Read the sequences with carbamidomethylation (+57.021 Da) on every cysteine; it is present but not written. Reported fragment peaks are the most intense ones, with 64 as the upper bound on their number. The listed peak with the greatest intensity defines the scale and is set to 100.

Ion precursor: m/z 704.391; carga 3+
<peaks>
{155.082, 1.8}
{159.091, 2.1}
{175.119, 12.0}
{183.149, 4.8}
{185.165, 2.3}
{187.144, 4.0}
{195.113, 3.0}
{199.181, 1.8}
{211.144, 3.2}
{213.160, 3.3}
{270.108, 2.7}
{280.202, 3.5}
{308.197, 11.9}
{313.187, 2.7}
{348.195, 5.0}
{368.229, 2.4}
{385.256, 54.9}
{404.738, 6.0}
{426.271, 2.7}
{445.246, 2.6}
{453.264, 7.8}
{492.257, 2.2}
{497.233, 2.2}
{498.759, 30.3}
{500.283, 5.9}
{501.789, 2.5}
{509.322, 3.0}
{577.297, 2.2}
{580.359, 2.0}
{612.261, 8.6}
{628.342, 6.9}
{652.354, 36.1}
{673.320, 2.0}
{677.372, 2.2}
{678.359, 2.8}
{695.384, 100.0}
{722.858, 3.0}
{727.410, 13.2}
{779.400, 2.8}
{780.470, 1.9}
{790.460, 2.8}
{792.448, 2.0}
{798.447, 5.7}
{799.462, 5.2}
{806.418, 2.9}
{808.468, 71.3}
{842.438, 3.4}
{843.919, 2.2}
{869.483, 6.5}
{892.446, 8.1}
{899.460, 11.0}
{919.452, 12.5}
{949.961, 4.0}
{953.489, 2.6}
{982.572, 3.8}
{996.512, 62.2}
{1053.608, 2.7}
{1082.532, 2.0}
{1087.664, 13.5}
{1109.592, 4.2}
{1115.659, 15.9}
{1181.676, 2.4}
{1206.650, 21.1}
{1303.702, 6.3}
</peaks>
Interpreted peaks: internal PG 155.08, y1 175.12, internal IP-CO 183.15, internal PP 195.11, internal IP 211.14, internal PGD 270.11, internal IPP 308.20, b7²⁺ 348.20, y3-NH3 368.23, y3 385.26, b8²⁺ 404.74, b9²⁺ 453.26, internal PGDNL 497.23, y9²⁺ 498.76, y4 500.28, b10²⁺ 501.79, b5 509.32, internal PPLPGD 577.30, b6 580.36, internal PGDNLD 612.26, y12²⁺ 652.35, b7-H2O 677.37, b7-NH3 678.36, b7 695.38, y6 727.41, a8 780.47, b8-H2O 790.46, b8 808.47, y7 842.44, y8 899.46, y9 996.51, a11 1087.66, y10 1109.59, b11 1115.66, y11 1206.65, y12 1303.70
Sequences that fit: {"RPAALADIPPLPGDNLDPLR": "99%"}
Modified residues: none; Bonds covered: 13 of 19; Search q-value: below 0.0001; Organism: Frankia alni

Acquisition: Sample organism: Frankia alni ACN14a. Experimental condition: strain: ACN14a. The protease here was trypsin. Measurements were performed with Q Exactive as the instrument.